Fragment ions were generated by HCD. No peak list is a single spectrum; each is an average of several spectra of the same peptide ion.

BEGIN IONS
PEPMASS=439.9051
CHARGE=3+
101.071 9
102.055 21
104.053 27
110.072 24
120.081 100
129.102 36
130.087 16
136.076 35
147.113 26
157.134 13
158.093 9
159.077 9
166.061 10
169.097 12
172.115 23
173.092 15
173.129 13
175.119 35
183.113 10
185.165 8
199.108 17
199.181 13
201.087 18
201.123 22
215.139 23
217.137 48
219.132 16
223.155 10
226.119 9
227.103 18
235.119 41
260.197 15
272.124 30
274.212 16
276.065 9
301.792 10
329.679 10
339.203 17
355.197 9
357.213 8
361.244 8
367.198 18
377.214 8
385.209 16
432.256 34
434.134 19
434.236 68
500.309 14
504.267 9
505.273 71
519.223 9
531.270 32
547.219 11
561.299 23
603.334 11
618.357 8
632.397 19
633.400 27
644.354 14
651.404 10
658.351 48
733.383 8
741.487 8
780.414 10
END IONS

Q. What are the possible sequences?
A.
1. EAAIVTDIAGTTR: 99%

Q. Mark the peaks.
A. a1 (102.06), y1-NH3 (158.09), a2 (173.09), y1 (175.12), b2 (201.09), b3 (272.12), a4 (357.21), y7^2 (367.20), y3 (377.21), b4 (385.21), y4 (434.24), y5 (505.27), y6 (618.36), y7 (733.38)

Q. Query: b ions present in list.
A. b2, b3 and b4.

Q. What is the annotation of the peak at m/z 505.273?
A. The ion y5 accounts for m/z 505.273: the last 5 residues (AGTTR), charge 1+.

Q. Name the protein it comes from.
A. tRNA modification GTPase MnmE (mnmE, P25522), residues 240 to 252.